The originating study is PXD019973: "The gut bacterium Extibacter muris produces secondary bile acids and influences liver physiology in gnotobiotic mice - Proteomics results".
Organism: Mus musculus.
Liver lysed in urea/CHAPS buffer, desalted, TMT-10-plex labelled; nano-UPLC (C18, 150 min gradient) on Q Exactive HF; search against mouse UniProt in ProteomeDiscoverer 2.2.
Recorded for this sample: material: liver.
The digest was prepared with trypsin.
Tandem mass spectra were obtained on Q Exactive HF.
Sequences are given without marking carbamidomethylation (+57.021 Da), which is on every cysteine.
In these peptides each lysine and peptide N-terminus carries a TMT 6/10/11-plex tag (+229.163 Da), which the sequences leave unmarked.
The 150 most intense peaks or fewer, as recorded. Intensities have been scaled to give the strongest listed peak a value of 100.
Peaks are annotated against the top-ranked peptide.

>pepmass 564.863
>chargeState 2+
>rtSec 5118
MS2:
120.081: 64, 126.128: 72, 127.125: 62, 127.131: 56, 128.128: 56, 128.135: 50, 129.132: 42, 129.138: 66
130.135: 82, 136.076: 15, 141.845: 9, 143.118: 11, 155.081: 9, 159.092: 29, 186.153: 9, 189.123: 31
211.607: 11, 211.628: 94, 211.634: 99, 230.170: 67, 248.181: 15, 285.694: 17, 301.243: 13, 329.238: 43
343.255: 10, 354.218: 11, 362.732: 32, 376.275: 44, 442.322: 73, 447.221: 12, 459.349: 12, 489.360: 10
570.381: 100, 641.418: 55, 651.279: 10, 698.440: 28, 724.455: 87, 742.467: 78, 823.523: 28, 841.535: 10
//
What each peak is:
189.123,y2
329.238,b1
442.322,b2
570.381,b3
641.418,b4
742.467,b5
841.535,b6
724.455,b5-H2O
823.523,b6-H2O
301.243,a1
230.170,whole tag
126.128,reporter
127.125,reporter
127.131,reporter
128.128,reporter
128.135,reporter
129.132,reporter
129.138,reporter
130.135,reporter
Best candidate: VLQATVVAV (very strong, 99%)
Modified residues: only the fixed ones
Elemental formula: C49[13C]4H94N11[15N]O14
Calculated monoisotopic mass: 1127.7117 Da
Share of listed intensity explained: 66%
Cleavages seen: 7 of 8
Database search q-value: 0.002
Precursor neutral mass: 1127.711 Da
Specificity: one end was not made by the enzyme